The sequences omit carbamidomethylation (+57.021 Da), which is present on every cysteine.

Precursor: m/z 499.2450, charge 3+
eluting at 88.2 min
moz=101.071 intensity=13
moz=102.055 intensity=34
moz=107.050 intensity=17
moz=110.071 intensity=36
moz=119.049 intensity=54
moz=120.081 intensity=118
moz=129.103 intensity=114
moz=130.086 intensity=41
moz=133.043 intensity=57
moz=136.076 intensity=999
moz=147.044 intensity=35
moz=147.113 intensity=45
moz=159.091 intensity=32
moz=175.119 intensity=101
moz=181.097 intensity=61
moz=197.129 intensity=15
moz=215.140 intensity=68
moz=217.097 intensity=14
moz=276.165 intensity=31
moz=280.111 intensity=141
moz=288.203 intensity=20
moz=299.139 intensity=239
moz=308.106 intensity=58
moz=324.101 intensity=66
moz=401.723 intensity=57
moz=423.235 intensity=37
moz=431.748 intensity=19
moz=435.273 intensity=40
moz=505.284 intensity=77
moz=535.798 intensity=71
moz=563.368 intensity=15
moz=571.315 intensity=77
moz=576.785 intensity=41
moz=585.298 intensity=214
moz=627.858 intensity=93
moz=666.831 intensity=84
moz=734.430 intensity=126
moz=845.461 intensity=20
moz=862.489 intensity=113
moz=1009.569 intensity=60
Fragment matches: 175.119 = y1, 288.203 = y2, 435.273 = y3, 563.368 = y4, 734.430 = y6, 862.489 = y7, 431.748 = y7^2, 505.284 = y8^2, 585.298 = y9^2, 666.831 = y10^2, 845.461 = y7-NH3, 423.235 = y7-NH3^2, 576.785 = y9-NH3^2, 299.139 = a2, 280.111 = CF-CO internal, 308.106 = CF internal, 324.101 = YC internal, 101.071 = imm Q, 120.081 = imm F, 133.043 = imm C(cam), 136.076 = imm Y
Likeliest peptide: YYCFQGNKFLR
Certainty: 0.99
Theoretical neutral mass: 1494.7078 Da
Explained intensity: 73%
Bonds covered: 9 of 10
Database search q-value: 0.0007
Precursor neutral mass: 1494.713 Da
Stretches of unproven order: G6-N7

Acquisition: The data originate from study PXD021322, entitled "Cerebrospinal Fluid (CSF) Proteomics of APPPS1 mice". Species of origin: Mus musculus. The study explores proteome changes in the cerebrospinal fluid of APPPS1 transgenic mice, a model of β-amyloidosis, across age and disease. The aim is to relate cerebrospinal fluid protein changes to disease-state microglia signatures. Protease used: trypsin. Fragmentation was carried out by HCD, with Q Exactive as the instrument.